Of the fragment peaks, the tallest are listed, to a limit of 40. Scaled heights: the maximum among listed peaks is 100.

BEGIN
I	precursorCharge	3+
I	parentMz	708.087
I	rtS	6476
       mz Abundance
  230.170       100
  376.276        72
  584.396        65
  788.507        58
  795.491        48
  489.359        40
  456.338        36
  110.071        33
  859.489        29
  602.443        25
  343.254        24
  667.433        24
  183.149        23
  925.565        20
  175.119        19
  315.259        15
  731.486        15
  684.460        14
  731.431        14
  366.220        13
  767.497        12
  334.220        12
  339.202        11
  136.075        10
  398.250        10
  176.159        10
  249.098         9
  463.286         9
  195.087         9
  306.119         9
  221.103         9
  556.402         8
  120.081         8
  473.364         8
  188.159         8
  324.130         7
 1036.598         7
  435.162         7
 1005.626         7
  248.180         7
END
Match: (tmt)-LLQM(ox)QPIQHGEIIK(tmt) (confidence 99%)
Formula: C90[13C]8H166N22[15N]2O25S | Theoretical neutral mass: 2121.2386 Da | Explained intensity: 79% | Cleavages seen: 11 of 13 | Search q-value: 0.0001 | Precursor neutral mass: 2121.239 Da | Residues the ladder does not order: P6-Q8
Annotated peaks:
110.071,Imm-H
195.087,HG internal
230.170,intact tag
306.119,HGE-H2O internal
315.259,a1
324.130,HGE internal
339.202,QPI internal
343.254,b1
376.276,y1
456.338,b2
463.286,y6^2
489.359,y2
556.402,a3
584.396,b3
602.443,y3
667.433,b4-CH4SO
731.431,b4
731.486,y4
788.507,y5
795.491,b5-CH4SO
859.489,b5
925.565,y6
1005.626,b7-CH4SO
1036.598,y7-NH3

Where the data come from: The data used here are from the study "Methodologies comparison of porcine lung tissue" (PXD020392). Species of origin: Sus scrofa domesticus. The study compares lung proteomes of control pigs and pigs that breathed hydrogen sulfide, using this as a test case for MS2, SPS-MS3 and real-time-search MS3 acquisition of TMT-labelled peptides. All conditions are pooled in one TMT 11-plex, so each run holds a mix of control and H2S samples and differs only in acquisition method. Recorded for this sample: material: lung tissue; tmt mix: control and hydrogen sulfide inhalation lung samples; fraction: fraction 4. Proteolysis was carried out with trypsin. The peptide ions were fragmented by HCD; the mass spectrometer was Orbitrap Fusion Lumos.